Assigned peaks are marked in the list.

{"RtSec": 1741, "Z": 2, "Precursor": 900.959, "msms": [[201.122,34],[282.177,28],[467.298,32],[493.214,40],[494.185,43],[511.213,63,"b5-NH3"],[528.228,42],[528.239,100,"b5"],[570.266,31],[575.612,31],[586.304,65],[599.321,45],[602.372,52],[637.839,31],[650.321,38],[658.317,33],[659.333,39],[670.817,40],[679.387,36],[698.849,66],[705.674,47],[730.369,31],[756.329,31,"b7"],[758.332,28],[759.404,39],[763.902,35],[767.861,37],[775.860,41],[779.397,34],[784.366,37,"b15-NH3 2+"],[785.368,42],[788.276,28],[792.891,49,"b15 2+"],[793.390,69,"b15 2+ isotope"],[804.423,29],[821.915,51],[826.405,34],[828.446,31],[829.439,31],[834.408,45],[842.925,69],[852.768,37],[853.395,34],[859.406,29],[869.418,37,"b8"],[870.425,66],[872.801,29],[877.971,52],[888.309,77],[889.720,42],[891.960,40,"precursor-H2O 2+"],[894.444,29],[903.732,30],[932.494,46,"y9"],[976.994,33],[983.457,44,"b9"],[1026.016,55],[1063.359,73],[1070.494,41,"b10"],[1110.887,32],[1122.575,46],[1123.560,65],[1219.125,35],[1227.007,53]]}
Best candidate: IGDQNPMLNSEGKVTVV - 90%
Modified residues: none | Molecular formula: C76H129N21O27S | Theoretical neutral mass: 1799.9087 Da | Cleavages seen: 6 of 16 | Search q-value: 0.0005 | Source protein: Selenoprotein P (Selenop, P70274) | Residues: 36-52 | Order not fixed by the main ion series: I1-N5, P6-M7, E11-T15

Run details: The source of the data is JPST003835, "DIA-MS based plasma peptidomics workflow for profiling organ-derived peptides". Species: Mus musculus. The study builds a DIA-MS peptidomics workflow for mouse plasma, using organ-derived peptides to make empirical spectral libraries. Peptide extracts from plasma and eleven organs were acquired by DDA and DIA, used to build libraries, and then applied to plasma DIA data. Experimental condition: material: plasma; extract: endogenous peptide extract. The spectra come from peptides that were not subjected to protease digestion. The instrument was timsTOF HT.